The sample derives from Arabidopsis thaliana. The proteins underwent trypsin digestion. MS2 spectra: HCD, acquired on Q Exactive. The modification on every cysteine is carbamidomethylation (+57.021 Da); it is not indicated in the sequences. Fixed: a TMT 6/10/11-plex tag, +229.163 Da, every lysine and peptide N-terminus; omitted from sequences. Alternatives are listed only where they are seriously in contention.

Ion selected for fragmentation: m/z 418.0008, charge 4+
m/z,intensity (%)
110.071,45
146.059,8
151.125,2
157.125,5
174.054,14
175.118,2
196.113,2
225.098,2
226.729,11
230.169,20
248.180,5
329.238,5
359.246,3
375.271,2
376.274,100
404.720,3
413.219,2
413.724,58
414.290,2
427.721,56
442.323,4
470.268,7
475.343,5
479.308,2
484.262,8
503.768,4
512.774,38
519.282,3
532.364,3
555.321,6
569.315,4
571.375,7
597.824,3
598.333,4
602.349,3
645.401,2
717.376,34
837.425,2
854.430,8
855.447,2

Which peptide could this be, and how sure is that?
VICDHLGLGVK
P(correct): 99%
Runners-up: nothing close

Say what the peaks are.
110.071	H immonium
230.169	intact tag
329.238	b1
359.246	y1-NH3
376.274	y1
427.721	b5^2
442.323	b2
475.343	y2
484.262	b6^2
503.768	b7-H2O^2
512.774	b7^2
532.364	y3
569.315	b8^2
597.824	b9^2
598.333	b9^2 13C
602.349	b3
717.376	b4
854.430	b5
855.447	b5 13C

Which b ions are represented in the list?
b1, b2, b3, b4, b5, b6, b7, b8 and b9.

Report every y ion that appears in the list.
y1, y2 and y3.

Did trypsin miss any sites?
No, none.